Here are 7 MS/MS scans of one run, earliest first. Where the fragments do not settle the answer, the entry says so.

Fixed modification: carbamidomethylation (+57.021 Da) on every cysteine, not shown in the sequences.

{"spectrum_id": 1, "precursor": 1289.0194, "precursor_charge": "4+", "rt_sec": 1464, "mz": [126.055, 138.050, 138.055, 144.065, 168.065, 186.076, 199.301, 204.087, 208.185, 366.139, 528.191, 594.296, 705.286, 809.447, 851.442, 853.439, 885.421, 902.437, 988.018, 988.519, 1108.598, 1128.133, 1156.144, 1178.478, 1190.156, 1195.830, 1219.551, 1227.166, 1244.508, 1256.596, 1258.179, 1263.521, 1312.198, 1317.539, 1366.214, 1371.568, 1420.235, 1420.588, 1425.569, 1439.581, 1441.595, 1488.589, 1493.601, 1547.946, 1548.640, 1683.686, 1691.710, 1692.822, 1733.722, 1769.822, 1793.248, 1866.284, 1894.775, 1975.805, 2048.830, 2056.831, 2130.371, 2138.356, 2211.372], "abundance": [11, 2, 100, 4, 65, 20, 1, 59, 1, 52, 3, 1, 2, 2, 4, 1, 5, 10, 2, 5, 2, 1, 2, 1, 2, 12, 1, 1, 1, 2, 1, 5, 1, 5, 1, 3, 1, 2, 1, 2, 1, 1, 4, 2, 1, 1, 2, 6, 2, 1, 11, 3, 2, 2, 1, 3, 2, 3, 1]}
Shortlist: not identified
Measured neutral mass: 5152.048 Da

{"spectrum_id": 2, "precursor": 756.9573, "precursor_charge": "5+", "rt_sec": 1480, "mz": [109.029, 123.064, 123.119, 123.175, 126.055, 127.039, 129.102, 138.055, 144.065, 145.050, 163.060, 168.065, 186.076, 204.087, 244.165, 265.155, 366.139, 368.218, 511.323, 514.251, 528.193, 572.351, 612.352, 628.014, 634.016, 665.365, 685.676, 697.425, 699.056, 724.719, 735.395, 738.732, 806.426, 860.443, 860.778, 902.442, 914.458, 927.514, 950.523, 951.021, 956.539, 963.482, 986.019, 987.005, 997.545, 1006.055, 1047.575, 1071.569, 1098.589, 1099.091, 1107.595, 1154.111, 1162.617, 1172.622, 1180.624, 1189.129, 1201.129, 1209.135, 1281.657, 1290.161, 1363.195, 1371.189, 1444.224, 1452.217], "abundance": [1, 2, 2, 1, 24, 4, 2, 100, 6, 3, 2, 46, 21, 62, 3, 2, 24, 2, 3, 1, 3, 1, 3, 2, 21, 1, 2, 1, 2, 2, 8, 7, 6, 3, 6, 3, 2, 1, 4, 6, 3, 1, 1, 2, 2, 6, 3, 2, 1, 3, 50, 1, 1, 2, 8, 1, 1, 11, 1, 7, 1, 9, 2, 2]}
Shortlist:
#1 KLHINHNN(HexNAc4Hex5Fuc1)LTESVGPLPK via the M+1 peak (fairly confident)
PTMs: an N-glycan of composition HexNAc4Hex5Fuc1 on N8
Explained intensity: 75%
Measured neutral mass: 3779.750 Da (M+1 peak)
Order taken from the database: K1-L9, T10-E11, S12-V13, G14-L16, P17-K18
Peak identities:
y2+ 244.165
y5+ 511.323
y7+ 697.425
y9+ 927.514
y1-H2O+ 129.102
oxonium HexNAc fragment 138.055
oxonium HexNAc fragment 144.065
oxonium HexNAc-2H2O 168.065
oxonium HexNAc-H2O 186.076
oxonium HexNAc 204.087
oxonium HexHexNAc 366.139
oxonium Hex2HexNAc 528.193
Y1+++ 738.732
Y2+++ 806.426
Y3+++ 860.443
Y4+++ 914.458
Y0++ 1006.055
Y1++ 1107.595
Y1+Fuc++ 1180.624
Y2++ 1209.135
Y3++ 1290.161
Y4++ 1371.189
Y5++ 1452.217
Y3+++ iso1 860.778

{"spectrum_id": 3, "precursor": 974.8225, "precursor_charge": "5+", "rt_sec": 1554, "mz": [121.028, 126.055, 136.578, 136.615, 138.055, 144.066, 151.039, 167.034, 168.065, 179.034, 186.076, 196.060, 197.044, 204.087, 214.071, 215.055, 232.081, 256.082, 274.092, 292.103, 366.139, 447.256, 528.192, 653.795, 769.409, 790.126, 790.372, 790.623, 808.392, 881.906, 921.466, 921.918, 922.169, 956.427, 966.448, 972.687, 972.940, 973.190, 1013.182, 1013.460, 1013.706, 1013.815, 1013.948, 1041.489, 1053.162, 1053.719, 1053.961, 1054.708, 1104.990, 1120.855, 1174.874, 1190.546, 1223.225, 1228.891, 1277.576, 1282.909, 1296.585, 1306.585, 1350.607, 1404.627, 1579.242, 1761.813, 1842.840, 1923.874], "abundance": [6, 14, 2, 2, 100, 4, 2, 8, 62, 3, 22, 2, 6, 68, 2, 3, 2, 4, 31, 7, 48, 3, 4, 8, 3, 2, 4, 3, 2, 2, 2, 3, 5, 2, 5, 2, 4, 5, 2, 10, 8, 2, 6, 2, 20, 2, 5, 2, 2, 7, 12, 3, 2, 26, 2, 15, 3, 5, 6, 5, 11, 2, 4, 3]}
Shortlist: no reliable match
Measured neutral mass: 4869.076 Da

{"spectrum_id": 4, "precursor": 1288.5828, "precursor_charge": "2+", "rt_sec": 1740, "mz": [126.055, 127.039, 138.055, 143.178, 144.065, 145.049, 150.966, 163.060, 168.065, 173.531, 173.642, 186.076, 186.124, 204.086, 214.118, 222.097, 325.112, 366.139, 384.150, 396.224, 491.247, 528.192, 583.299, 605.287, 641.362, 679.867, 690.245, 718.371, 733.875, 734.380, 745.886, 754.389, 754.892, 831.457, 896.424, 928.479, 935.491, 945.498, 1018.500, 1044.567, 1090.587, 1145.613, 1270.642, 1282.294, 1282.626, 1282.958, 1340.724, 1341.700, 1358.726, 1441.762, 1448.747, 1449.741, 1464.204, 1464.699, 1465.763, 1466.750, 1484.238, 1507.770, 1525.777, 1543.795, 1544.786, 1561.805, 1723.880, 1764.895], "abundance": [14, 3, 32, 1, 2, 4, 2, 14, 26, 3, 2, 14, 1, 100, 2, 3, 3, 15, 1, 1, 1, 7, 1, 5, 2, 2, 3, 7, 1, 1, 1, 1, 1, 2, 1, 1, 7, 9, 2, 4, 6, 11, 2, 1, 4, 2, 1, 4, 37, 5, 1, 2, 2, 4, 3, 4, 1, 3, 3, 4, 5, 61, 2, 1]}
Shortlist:
#1 N(HexNAc2Hex5)VTVNILNDQTK via the M+1 peak (fairly confident)
PTMs: an N-glycan of composition HexNAc2Hex5 on N1
Explained intensity: 73%
Measured neutral mass: 2575.151 Da (M+1 peak)
Order taken from the database: N1-V2, D9-K12
Peak identities:
y4+ 491.247
y5+ 605.287
y6+ 718.371
y7+ 831.457
y8+ 945.498
y9+ 1044.567
y10+ 1145.613
b2+ 214.118
b6+ 641.362
y8-NH3+ 928.479
b4-H2O+ 396.224
a2+ 186.124
oxonium HexNAc fragment 138.055
oxonium HexNAc fragment 144.065
oxonium HexNAc-2H2O 168.065
oxonium HexNAc-H2O 186.076
oxonium HexNAc 204.086
oxonium HexHexNAc 366.139
oxonium Hex2HexNAc 528.192
Y0++ 679.867
Y0+ 1358.726
Y1+ 1561.805
Y2+ 1764.895

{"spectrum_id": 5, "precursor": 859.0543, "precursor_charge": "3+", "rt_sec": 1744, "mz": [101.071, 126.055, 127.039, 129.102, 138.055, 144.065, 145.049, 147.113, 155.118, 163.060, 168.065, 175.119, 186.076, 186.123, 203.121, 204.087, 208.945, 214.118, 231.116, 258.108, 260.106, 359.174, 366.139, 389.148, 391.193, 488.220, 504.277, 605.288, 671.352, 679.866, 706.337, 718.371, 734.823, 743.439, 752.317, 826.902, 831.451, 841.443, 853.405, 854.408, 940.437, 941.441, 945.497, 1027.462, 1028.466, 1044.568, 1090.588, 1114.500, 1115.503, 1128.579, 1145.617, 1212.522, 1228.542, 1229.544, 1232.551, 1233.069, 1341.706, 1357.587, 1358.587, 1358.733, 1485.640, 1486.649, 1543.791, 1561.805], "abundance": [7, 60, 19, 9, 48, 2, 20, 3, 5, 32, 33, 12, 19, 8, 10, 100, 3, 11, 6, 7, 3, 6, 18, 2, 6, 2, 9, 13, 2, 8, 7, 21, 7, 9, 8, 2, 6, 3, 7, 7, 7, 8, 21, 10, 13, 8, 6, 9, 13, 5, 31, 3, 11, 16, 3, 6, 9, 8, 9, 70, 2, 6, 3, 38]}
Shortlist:
#1 N(HexNAc2Hex5)VTVNILNDQTK (fairly confident)
PTMs: an N-glycan of composition HexNAc2Hex5 on N1
Explained intensity: 55%
Measured neutral mass: 2574.141 Da
Order taken from the database: N1-V2, N8-T11
Peak identities:
y1+ 147.113
y5+ 605.288
y6+ 718.371
y7+ 831.451
y8+ 945.497
y9+ 1044.568
y10+ 1145.617
b2+ 214.118
y1-H2O+ 129.102
y10-NH3+ 1128.579
a2+ 186.123
oxonium HexNAc fragment 138.055
oxonium HexNAc fragment 144.065
oxonium HexNAc-2H2O 168.065
oxonium HexNAc-H2O 186.076
oxonium HexNAc 204.087
oxonium HexHexNAc 366.139
Y0++ 679.866
Y0+ 1358.733
Y1+ 1561.805
Q immonium 101.071

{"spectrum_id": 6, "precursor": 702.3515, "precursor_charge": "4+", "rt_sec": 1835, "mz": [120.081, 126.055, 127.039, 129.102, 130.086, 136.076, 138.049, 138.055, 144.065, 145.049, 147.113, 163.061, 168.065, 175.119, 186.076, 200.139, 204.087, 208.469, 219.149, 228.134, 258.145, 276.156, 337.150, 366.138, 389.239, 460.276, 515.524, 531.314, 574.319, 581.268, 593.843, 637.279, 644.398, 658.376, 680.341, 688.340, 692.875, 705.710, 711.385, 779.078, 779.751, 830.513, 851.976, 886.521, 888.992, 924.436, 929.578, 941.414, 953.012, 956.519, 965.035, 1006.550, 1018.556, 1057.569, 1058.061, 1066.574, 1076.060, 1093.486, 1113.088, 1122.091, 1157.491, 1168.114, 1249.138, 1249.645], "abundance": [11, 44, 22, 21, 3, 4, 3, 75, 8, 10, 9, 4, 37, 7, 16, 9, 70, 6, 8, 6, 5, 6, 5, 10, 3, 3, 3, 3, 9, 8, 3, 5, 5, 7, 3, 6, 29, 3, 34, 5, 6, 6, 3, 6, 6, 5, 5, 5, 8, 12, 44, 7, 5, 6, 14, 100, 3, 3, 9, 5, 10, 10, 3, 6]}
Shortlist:
#1 NLEKN(HexNAc2Hex2Fuc1)STKQEILAALEK via the M+1 peak (fairly confident)
PTMs: an N-glycan of composition HexNAc2Hex2Fuc1 on N5
Explained intensity: 61%
Measured neutral mass: 2805.377 Da (M+1 peak)
Order taken from the database: N1-L2, E3-Q9, E10-I11
Peak identities:
y1+ 147.113
y2+ 276.156
y3+ 389.239
y4+ 460.276
y5+ 531.314
y6+ 644.398
y8+ 886.521
b2+ 228.134
y1-H2O+ 129.102
y1-NH3+ 130.086
y2-H2O+ 258.145
a2+ 200.139
oxonium HexNAc fragment 138.055
oxonium HexNAc fragment 144.065
oxonium HexNAc-2H2O 168.065
oxonium HexNAc-H2O 186.076
oxonium HexNAc 204.087
oxonium HexHexNAc 366.138
Y1+++ 711.385
Y2+++ 779.078
Y0++ 965.035
Y1++ 1066.574
Y2++ 1168.114
Y3++ 1249.138
Y3++ iso1 1249.645

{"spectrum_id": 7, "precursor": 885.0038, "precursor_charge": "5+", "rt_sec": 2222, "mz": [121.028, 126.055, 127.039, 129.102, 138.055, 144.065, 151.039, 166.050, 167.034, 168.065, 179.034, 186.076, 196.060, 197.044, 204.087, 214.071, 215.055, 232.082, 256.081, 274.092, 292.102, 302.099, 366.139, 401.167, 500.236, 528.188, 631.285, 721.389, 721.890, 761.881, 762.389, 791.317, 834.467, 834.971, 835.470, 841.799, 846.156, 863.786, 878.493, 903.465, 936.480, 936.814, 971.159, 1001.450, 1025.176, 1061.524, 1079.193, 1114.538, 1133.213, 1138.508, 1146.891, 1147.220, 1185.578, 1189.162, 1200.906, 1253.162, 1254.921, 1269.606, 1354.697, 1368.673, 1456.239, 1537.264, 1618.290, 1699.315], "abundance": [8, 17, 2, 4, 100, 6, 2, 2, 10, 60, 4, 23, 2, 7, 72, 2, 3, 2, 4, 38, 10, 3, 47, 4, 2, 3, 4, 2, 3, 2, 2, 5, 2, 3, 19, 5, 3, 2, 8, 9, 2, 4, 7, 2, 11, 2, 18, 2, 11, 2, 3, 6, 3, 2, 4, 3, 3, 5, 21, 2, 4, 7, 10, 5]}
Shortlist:
#1 KVCQDCPLLAPLN(HexNAc4Hex5NeuAc1)DTRVVHAAK via the M+2 peak (fairly confident)
PTMs: an N-glycan of composition HexNAc4Hex5NeuAc1 on N13
Explained intensity: 75%
Measured neutral mass: 4419.983 Da (M+2 peak)
Order taken from the database: K1-D5, P7-L8, P11-K22
Peak identities:
b5+ 631.285
b6+ 791.317
b8+ 1001.450
b9+ 1114.538
b10+ 1185.578
y1-H2O+ 129.102
oxonium HexNAc fragment 138.055
oxonium HexNAc fragment 144.065
oxonium HexNAc-2H2O 168.065
oxonium HexNAc-H2O 186.076
oxonium HexNAc 204.087
oxonium NeuAc-H2O 274.092
oxonium NeuAc 292.102
oxonium HexHexNAc 366.139
oxonium Hex2HexNAc 528.188
Y1+++ 903.465
Y2+++ 971.159
Y3+++ 1025.176
Y4+++ 1079.193
Y5+++ 1133.213
Y0++ 1253.162
Y1++ 1354.697
Y2++ 1456.239
Y3++ 1537.264
Y4++ 1618.290
Y5++ 1699.315

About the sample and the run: The sample material stems from Homo sapiens. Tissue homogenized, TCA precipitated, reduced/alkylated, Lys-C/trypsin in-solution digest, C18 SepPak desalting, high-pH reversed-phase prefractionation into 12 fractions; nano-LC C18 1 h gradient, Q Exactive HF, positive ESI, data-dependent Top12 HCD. Conditions of this sample: material: right atrium biopsy; clinical group: mitral valve regurgitation; fraction: 8. Proteins were digested with trypsin. Dissociation method: HCD.